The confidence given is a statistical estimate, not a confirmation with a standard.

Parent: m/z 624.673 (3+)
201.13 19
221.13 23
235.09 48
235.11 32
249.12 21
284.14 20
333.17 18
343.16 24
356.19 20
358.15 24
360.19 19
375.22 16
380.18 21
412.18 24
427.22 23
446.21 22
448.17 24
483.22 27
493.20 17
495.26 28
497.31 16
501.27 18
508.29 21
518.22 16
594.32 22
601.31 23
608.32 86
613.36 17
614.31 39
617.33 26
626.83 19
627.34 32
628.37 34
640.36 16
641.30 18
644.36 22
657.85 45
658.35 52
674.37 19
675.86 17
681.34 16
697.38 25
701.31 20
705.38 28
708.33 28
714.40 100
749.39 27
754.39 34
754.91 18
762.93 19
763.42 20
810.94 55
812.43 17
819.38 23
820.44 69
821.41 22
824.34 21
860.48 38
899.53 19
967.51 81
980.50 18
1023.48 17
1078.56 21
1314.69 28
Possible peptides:
- IGEMLHQIGVHVLPITD | 90%
Elemental formula: C84H138N22O24S
Monoisotopic mass: 1870.9975 Da
Intensity explained: 29%
Backbone bonds with an ion: 7 of 16
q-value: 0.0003
Measured neutral mass: 1870.997 Da
Order not fixed by the main ion series: I1-H6, Q7-V10, T16-D17
Explained peaks: {"y2": 235.09, "y4-H2O": 427.22, "b11(2+)": 608.32, "b12(2+)": 657.85, "b12(2+)+i": 658.35, "b6": 681.34, "b13-H2O(2+)": 705.38, "b13(2+)": 714.40, "b14(2+)": 762.93, "b15-NH3(2+)": 810.94, "b10": 1078.56, "b12": 1314.69}

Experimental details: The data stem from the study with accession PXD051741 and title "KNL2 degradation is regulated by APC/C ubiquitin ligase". The sample under study is from Arabidopsis thaliana. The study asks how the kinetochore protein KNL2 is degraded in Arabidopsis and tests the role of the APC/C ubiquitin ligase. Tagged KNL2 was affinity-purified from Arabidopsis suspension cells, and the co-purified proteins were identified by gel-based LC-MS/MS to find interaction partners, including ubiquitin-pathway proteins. Conditions of this sample: extract: IgG bead affinity purification, in-gel tryptic digest. Digest: trypsin. MS/MS acquired on maXis.